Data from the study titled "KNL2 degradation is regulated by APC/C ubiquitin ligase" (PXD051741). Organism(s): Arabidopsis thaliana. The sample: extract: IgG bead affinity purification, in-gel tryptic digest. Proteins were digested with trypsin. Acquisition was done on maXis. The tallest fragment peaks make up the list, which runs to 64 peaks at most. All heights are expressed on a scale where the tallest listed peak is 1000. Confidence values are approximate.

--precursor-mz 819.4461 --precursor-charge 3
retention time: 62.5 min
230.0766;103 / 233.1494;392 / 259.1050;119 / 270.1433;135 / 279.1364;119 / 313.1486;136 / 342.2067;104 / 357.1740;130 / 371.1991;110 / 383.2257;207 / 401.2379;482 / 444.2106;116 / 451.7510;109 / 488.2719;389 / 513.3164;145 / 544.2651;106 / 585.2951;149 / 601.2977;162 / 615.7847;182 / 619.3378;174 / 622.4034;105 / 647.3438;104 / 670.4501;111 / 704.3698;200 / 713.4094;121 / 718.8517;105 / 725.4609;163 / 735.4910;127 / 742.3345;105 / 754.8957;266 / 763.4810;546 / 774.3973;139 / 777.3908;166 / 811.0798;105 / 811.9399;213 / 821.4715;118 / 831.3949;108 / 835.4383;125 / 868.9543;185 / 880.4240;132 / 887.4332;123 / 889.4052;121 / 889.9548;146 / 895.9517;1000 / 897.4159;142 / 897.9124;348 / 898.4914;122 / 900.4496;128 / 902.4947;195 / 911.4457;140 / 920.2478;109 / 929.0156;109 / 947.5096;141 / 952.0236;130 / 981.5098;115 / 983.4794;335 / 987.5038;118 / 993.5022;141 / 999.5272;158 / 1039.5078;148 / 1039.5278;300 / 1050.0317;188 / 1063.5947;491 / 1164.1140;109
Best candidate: SDKPIMILYGLEYAHVIPQIR
Est. probability: 0.40
Observed mass: 2455.316 Da
Ions assigned: 313.1486 (b3-H2O); 513.3164 (y4); 725.4609 (y6); 898.4914 (b8); 1063.5947 (y18++)